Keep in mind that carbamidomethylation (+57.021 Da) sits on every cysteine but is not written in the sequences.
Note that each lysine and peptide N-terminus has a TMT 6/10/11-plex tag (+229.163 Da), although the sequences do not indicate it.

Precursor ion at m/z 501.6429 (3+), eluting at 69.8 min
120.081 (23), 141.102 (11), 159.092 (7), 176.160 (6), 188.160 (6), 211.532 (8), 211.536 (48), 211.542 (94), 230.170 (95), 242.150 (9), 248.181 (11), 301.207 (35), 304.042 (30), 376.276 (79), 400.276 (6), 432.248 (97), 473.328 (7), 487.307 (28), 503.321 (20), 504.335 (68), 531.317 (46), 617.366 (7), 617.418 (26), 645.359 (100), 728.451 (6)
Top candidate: AMVNLQIQK, probability 99%
Formula: C61[13C]8H121N15[15N]2O17S
Theoretical neutral mass: 1501.9056 Da
Mass error: +0.8 ppm
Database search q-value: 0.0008
Protein match: CDGSH iron-sulfur domain-containing protein 1 (Cisd1, Q91WS0)
Location: 43-51
Taxon: Mus musculus
Stretches of unproven order: L5-Q6
Peak annotations: cleaved tag = 230.170; internal LQ = 242.150; b1 = 301.207; y1 = 376.276; b2 = 432.248; y2-NH3 = 487.307; a3 = 503.321; y2 = 504.335; b3 = 531.317; a4 = 617.366; y3 = 617.418; b4 = 645.359; y4-NH3 = 728.451

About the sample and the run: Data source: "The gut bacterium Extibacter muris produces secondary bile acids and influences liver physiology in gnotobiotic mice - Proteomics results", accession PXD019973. In terms of species, the sample is from Mus musculus. Experimental condition: material: liver. The enzyme used for digestion was trypsin. Source instrument: Q Exactive HF.